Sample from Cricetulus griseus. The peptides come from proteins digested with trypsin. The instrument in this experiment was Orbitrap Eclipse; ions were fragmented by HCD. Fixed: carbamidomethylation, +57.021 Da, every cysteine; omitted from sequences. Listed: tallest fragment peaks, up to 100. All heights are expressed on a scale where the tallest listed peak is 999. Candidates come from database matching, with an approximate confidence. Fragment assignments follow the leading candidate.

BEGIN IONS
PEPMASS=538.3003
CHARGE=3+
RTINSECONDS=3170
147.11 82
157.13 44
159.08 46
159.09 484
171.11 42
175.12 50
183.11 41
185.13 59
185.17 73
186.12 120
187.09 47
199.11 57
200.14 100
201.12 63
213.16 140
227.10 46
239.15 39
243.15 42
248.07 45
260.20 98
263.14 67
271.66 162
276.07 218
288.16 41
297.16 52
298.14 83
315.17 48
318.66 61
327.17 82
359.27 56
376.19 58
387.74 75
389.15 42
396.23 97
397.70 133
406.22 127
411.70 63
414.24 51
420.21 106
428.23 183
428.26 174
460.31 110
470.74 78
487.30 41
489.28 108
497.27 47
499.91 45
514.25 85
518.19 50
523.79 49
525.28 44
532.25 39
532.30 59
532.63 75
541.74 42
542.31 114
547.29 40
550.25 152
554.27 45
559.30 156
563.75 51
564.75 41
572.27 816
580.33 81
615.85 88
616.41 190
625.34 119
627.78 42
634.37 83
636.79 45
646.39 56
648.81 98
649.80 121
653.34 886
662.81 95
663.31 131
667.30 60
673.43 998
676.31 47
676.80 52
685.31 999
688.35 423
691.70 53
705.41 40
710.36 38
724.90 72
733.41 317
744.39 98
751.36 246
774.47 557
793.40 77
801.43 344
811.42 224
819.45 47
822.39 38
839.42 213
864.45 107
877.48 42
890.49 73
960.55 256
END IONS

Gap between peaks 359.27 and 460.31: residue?
With a residue mass of 101.05, threonine (T) matches the gap of 101.04.

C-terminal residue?
K = lysine.

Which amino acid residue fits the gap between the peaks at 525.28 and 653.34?
The interval measures 128.06 and matches glutamine (Q), residue mass 128.06.

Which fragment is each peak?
[(673.43, "y7"), (653.34, "b6"), (774.47, "y8"), (159.09, "immonium W"), (960.55, "y9"), (839.42, "b7"), (616.41, "y6"), (428.23, "b4"), (625.34, "a6"), (460.31, "y4"), (420.21, "b7(2+)"), (260.20, "y2"), (147.11, "y1"), (327.17, "b6(2+)"), (470.74, "b8(2+)"), (387.74, "y8(2+)"), (532.63, "precursor-H2O(3+) iso1"), (263.14, "b5(2+)"), (411.70, "b7-NH3(2+)"), (318.66, "b6-NH3(2+)"), (532.30, "precursor-H2O(3+)"), (359.27, "y3"), (315.17, "internal TGGV"), (525.28, "b5"), (239.15, "b2-NH3"), (822.39, "b7-NH3")]

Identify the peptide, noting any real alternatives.
VRDGPQWTGGVTVLK
Confidence: confident
Likely co-fragmented peptide: DCIEMPGVR (2+), giving y1 175.12, b2 276.07, b3 389.15, y4 428.26, b4 518.19, y5 559.30, y6 688.35, y7 801.43